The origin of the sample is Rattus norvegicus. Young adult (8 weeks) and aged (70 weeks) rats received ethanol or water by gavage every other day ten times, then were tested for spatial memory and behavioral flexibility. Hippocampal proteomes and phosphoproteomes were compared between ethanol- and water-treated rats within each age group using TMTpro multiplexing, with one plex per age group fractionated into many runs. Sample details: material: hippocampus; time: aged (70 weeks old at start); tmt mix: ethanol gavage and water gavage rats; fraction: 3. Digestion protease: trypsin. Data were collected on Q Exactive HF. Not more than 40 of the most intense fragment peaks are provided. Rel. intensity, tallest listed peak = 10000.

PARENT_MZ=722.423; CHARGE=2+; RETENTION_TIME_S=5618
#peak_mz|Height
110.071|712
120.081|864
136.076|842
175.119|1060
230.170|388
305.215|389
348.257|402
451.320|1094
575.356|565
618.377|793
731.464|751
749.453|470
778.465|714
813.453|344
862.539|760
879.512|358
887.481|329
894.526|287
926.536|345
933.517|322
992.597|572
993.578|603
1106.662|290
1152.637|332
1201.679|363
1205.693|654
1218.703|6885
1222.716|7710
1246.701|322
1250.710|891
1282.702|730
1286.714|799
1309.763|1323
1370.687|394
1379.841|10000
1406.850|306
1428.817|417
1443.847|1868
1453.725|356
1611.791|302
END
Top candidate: [TMTpro]-M[Oxidation]LTFLMLVR, fairly high, 90%
Elemental formula: C60[13C]7H115N13[15N]2O15S2
Calculated mass: 1442.8314 Da
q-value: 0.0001
From protein: Cullin-associated NEDD8-dissociated protein 1 (Cand1, P97536)
Position in protein: 1121-1129
Protein's organism: Rattus norvegicus
Order not shown by the fragments: M6-V8
Peaks accounted for: 175.119 y(1); 778.465 y(6); 879.512 y(7); 992.597 y(8); 813.453 b(4); 926.536 b(5); 749.453 b(4)-CH4SO; 862.539 b(5)-CH4SO; 993.578 b(6)-CH4SO; 1106.662 b(7)-CH4SO; 1443.847 prec; 120.081 imm F; 305.215 cleaved tag